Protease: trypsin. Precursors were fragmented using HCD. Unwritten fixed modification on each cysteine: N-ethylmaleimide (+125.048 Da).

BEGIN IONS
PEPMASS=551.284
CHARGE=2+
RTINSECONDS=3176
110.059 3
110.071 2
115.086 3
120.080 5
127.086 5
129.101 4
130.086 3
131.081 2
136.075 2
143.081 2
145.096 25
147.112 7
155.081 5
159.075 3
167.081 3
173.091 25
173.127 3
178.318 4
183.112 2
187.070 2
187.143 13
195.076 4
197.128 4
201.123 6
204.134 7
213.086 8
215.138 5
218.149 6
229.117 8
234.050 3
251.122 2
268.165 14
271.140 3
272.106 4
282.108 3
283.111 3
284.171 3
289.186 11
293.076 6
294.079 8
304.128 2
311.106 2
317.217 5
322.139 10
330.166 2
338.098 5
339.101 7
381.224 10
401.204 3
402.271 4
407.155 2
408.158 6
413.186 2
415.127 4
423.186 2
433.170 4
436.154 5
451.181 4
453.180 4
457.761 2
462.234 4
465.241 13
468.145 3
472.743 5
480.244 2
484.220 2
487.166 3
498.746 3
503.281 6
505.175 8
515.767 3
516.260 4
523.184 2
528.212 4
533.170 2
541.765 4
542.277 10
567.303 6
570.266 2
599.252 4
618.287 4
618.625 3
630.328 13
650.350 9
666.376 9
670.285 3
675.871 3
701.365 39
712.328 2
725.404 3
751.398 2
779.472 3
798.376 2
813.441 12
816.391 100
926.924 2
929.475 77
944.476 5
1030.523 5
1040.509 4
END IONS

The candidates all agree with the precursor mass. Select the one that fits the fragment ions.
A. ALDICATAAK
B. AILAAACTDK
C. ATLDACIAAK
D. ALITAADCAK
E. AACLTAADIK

Selected: C, ATLDACIAAK. b and y ions matched in the spectrum: 6 for A, 3 for B, 13 for C, 4 for D and 6 for E.

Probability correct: 0.99
Annotated peaks: 115.086 (int(AA-CO)), 129.101 (y1-H2O), 130.086 (y1-NH3), 143.081 (int(AA)), 145.096 (a2), 147.112 (y1), 155.081 (b2-H2O), 159.075 (int(DA-CO)), 173.091 (b2), 187.070 (int(DA)), 187.143 (int(TL-CO)), 197.128 (int(TL-H2O)), 201.123 (y2-NH3), 215.138 (int(TL)), 218.149 (y2), 229.117 (int(LD)), 268.165 (b3-H2O), 289.186 (y3), 330.166 (int(TLD)), 401.204 (b4), 402.271 (y4), 413.186 (int(ACI)), 415.127 (int(DAC)), 465.241 (y8 2+), 484.220 (int(ACIA)), 515.767 (y9 2+), 528.212 (int(LDAC)), 542.277 (precursor-H2O 2+), 630.328 (y5), 701.365 (y6), 798.376 (y7-H2O), 816.391 (y7), 929.475 (y8), 1030.523 (y9)